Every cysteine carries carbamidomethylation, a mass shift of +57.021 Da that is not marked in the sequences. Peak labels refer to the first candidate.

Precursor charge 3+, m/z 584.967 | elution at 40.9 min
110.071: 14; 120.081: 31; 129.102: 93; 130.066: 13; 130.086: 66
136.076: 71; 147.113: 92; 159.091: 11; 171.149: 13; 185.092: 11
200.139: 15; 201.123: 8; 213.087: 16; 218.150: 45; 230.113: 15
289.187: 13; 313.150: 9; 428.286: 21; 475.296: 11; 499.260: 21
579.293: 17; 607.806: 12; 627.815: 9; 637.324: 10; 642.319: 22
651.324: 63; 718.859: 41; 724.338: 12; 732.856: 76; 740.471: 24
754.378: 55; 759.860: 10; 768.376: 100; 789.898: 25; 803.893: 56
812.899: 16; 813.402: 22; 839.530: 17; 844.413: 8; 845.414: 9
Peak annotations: {"y1 +K": 147.11, "y2 +A": 218.15, "y3 +A": 289.19, "y10^2+": 627.82, "b4": 499.26, "b9^2+": 607.81, "b10^2+ +S": 651.32, "b11^2+ +Y": 732.86, "b12^2+ +A": 768.38, "b13^2+ +A": 803.89, "y1-18": 129.10, "y1-17": 130.09, "y2-18": 200.14, "y2-17": 201.12, "b10-18^2+": 642.32, "b11-17^2+": 724.34, "b12-17^2+": 759.86, "prec-17^3+": 579.29, "immonium Y": 136.08, "immonium W": 159.09}
Peptide call: RLNDRIEMWSYAAK 0.90
Molecular formula: C77H121N23O22S
Calculated mass: 1751.8777 Da
Matched intensity: 68%

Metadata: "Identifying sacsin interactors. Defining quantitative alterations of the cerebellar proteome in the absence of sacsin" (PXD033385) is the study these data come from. Organisms in this study: Homo sapiens and Mus musculus. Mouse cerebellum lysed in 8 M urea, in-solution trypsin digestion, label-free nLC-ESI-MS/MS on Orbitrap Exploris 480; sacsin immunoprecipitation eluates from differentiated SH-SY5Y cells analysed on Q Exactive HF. Experimental condition: strain: C57BL/6; material: cerebellum; genotype: wild type; extract: whole tissue lysate (8 M urea); method: Orbitrap Exploris 480. Enzyme used for proteolysis: trypsin. The fragmentation method was HCD.